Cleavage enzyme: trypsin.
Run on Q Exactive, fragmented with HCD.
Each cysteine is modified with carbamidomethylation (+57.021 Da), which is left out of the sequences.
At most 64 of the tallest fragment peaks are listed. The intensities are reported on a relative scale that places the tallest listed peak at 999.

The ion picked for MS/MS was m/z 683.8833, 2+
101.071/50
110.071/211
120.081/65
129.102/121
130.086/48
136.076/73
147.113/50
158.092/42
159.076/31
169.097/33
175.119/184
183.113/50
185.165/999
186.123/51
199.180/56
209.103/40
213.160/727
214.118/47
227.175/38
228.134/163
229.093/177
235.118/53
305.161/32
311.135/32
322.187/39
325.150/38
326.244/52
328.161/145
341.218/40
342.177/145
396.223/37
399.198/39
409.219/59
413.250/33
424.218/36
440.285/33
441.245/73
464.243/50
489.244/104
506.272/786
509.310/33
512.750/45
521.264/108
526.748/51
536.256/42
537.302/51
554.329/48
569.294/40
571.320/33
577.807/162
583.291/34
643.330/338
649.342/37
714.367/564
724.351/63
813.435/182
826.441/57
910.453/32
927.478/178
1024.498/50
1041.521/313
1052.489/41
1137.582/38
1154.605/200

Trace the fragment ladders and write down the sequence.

Taking the precursor at m/z 683.8833 with its charge of 2+, we get a neutral mass of 1365.752 Da.

Reading from the C-terminal end, the y series starts at water plus a proton (19.018):
y1 175.119: +156.101 = R
y2 322.187: +147.068 = F
y3 409.219: +87.032 = S
y4 506.272: +97.053 = P
y5 643.330: +137.058 = H
y6 714.367: +71.037 = A
y7 813.435: +99.068 = V
y8 927.478: +114.043 = N
y9 1041.521: +114.043 = N
y10 1154.605: +113.084 = L/I
Difference between MH+ and the last y ion: 212.15 = possibly L/I + V

b series, N-terminal end first, starting from the mass of a proton (1.007):
b2 213.160: +212.153 = possibly L/I + V
b3 326.244: +113.084 = L/I
b4 440.285: +114.041 = N
b5 554.329: +114.044 = N

Sequence with mass gaps: [212.153 Da]LNNVAHPSFR. Read L as L or I.

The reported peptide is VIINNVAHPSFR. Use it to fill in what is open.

The gap of 212.153 is VI, calculated 212.152.
The whole peptide comes to 1365.752 Da, against 1365.752 measured.

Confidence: 99%
Identified fragments:
185.165,a2
506.272,y4
213.160,b2
714.367,y6
643.330,y5
1041.521,y9
110.071,imm H
1154.605,y10
175.119,y1
813.435,y7
927.478,y8
229.093,internal NN
228.134,internal IN
577.807,y10++
328.161,internal NNV
342.177,internal INN
521.264,y9++
489.244,y4-NH3
441.245,internal INNV
120.081,imm F
409.219,y3
199.180,internal II-CO
235.118,internal HP
326.244,b3
537.302,b5-NH3
186.123,internal NV-CO
1024.498,y9-NH3
464.243,y8++
554.329,b5
214.118,internal NV
512.750,y9-NH3++
158.092,y1-NH3
569.294,y10-NH3++
341.218,internal IIN
209.103,internal AH
322.187,y2
399.198,internal NNVA
227.175,internal II
1137.582,y10-NH3
440.285,b4
910.453,y8-NH3
305.161,y2-NH3